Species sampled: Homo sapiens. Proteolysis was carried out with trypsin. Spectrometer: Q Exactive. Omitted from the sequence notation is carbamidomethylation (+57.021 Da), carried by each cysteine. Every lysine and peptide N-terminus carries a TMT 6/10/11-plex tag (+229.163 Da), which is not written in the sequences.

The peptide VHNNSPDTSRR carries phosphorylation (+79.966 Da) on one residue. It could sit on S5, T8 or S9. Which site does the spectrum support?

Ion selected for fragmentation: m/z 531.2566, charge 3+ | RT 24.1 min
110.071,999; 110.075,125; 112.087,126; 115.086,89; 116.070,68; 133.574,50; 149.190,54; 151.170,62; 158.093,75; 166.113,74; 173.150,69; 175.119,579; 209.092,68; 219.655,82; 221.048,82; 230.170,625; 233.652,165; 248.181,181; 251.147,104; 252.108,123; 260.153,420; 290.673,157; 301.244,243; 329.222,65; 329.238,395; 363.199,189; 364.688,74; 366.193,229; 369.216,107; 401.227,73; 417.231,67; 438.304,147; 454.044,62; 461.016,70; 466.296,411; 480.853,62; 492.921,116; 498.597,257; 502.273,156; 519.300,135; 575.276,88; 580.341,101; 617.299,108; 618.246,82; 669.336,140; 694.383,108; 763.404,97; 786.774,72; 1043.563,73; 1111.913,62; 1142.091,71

The modification is assigned to S5: VHNNS(+79.97)PDTSRR. Checked against y4++ at 260.153, y6++ at 366.193 and y4+ at 519.300: S5 fits, no fit for T8. Compatible with y4++ at 260.153, y6++ at 366.193 and y4+ at 519.300: S5. Not compatible: S9.

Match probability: 99%
Peak labels: y1+ at 175.119, y2++ at 166.113, y4+ at 519.300, y4++ at 260.153, y6++ at 366.193, b1+ at 329.238, b2+ at 466.296, b2++ at 233.652, b3+ at 580.341, b3++ at 290.673, b4+ at 694.383, y1-NH3+ at 158.093, y3-NH3+ at 401.227, y4-NH3+ at 502.273, y4-H2O++ at 251.147, y5-NH3+ at 617.299, b5-H3PO4+ at 763.404, a1+ at 301.244, a2+ at 438.304, prec-H3PO4+++ at 498.597, internal-HN at 252.108, imm. H at 110.071, imm. R-NH3 at 112.087, whole tag at 230.170